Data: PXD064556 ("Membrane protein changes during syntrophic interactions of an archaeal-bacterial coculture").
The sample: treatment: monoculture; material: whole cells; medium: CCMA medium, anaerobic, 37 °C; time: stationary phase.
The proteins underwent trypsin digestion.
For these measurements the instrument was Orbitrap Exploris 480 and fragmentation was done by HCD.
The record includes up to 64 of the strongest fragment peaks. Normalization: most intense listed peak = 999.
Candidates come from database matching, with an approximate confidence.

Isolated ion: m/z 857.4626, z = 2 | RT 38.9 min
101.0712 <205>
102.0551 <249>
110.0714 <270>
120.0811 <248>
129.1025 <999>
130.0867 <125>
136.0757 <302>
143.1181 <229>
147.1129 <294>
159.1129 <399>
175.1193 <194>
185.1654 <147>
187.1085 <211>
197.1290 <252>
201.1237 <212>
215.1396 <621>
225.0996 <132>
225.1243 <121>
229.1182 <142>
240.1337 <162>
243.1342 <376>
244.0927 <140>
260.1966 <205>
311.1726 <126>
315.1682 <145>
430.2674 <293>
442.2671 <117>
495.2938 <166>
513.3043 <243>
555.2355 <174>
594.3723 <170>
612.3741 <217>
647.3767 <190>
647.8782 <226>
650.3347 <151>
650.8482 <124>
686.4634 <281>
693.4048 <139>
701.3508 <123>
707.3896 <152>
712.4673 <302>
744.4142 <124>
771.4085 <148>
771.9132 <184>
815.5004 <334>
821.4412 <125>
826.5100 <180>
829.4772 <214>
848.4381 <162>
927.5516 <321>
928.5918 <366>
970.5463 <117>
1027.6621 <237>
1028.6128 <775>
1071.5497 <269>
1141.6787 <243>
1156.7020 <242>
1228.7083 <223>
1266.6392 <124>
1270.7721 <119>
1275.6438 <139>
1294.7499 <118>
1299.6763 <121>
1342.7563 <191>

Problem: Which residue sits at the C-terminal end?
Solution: Lysine, symbol K.

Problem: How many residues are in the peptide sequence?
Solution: Residue count: 15.

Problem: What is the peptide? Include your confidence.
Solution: {"ELENSLTTNPLEILK": "fairly confident, 90%"}

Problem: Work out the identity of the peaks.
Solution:
y1: 147.1129
y2: 260.1966
y6: 712.4673
y7: 826.5100
y8: 927.5516
y9: 1028.6128
y10: 1141.6787
y11: 1228.7083
y12: 1342.7563
b2: 243.1342
y1-H2O: 129.1025
y1-NH3: 130.0867
b2-H2O: 225.1243
b5-H2O: 555.2355
a1: 102.0551
a2: 215.1396
Likely co-fragmented peptide: SVQKEEKDLLELEVIEGLQKLK/3 at m/z 856.82, with b2 187.1085, b3 315.1682, b6 701.3508, y7 815.5004, y10 1156.7020, b11 1299.6763